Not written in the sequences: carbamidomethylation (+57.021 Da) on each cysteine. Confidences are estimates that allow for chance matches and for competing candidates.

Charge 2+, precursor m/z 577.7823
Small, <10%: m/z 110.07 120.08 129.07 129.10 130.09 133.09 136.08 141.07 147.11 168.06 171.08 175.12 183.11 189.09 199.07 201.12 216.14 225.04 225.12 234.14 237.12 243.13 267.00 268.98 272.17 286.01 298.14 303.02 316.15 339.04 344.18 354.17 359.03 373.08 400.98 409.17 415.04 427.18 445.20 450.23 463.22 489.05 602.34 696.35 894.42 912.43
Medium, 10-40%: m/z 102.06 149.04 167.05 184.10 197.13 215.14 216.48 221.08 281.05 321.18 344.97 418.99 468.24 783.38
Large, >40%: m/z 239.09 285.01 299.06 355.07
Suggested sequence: ELESK[Succinyl]FSSK
Match confidence: 0.99
Modifications: succinylation on K5
Elemental formula: C50H79N11O20
Matched intensity: 25%
Bonds covered: 7 of 8
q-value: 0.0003
Protein match: Kynurenine--oxoglutarate transaminase 3 (Kyat3, Q71RI9)
Annotation:
a1: 102.06
Imm-F: 120.08
y1-H2O: 129.10
y1-NH3: 130.09
y1: 147.11
a2: 215.14
b2-H2O: 225.12
y2: 234.14
b2: 243.13
y3: 321.18
a3: 344.18
b3-H2O: 354.17
y4-H2O: 450.23
y4: 468.24
y5: 696.35
y6: 783.38
y7-H2O: 894.42
y7: 912.43

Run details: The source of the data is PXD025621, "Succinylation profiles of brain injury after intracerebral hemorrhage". Taxonomy: Mus musculus. Digestion enzyme: trypsin. Data were collected with HCD fragmentation on Q Exactive HF.